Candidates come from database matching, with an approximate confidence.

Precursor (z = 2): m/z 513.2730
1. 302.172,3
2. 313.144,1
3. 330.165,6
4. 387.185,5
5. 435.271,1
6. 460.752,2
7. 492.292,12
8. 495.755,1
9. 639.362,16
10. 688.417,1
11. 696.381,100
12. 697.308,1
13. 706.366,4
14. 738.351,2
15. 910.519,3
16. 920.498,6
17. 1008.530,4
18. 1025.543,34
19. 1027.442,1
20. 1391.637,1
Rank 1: DK(+86.04)GFGFIR
Match confidence: high
Other possibilities: none close
PTMs: hydroxyisobutyrylation on K2
Chemical formula: C48H72N12O13
Mass error: -2.7 ppm
Share of listed intensity explained: 89%
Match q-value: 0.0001
Neutral mass: 1024.531 Da
Marked peaks:
y6: 696.381
prec: 1025.543
y5: 639.362
y4: 492.292
b2: 330.165
b3: 387.185
a2: 302.172
y7: 910.519
b6: 738.351
y3: 435.271
b2-NH3: 313.144

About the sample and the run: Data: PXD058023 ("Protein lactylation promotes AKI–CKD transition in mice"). Species of origin: Mus musculus. Digest: trypsin. The mass spectrometer was timsTOF Pro. Fragment peaks have been charge-reduced to 1+ wherever their charge could be determined.